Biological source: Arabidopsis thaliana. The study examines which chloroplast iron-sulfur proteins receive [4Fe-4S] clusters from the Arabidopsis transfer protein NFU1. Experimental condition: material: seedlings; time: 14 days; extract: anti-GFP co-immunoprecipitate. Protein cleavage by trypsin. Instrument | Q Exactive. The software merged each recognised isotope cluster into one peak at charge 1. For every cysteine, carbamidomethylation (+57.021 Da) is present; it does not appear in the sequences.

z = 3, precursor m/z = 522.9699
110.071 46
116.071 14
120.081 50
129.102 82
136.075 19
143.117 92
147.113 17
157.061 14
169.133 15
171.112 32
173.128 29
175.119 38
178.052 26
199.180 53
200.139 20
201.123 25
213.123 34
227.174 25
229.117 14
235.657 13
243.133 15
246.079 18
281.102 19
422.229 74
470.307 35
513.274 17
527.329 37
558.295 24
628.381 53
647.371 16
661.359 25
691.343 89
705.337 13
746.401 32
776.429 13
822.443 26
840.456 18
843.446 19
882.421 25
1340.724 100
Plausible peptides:
1. LLPRGESSVTGPVVR (prob. 99%)
Modified residues: none
Calculated mass: 1565.8889 Da
Mass error: -0.7 ppm
Precursor neutral mass: 1565.888 Da
Stretches of unproven order: P3-S8, P12-V14
Peak annotations:
110.071 46 ?
116.071 14 ?
120.081 50 ?
129.102 82 ?
136.075 19 ?
143.117 92 ?
147.113 17 ?
157.061 14 ?
169.133 15 ?
171.112 32 ?
173.128 29 ?
175.119 38 y1
178.052 26 ?
199.180 53 a2
200.139 20 ?
201.123 25 ?
213.123 34 ?
227.174 25 b2
229.117 14 ?
235.657 13 y4^2
243.133 15 ?
246.079 18 ?
281.102 19 ?
422.229 74 ?
470.307 35 y4
513.274 17 ?
527.329 37 y5
558.295 24 ?
628.381 53 y6
647.371 16 ?
661.359 25 ?
691.343 89 ?
705.337 13 ?
746.401 32 ?
776.429 13 ?
822.443 26 b8-H2O
840.456 18 b8
843.446 19 ?
882.421 25 ?
1340.724 100 y13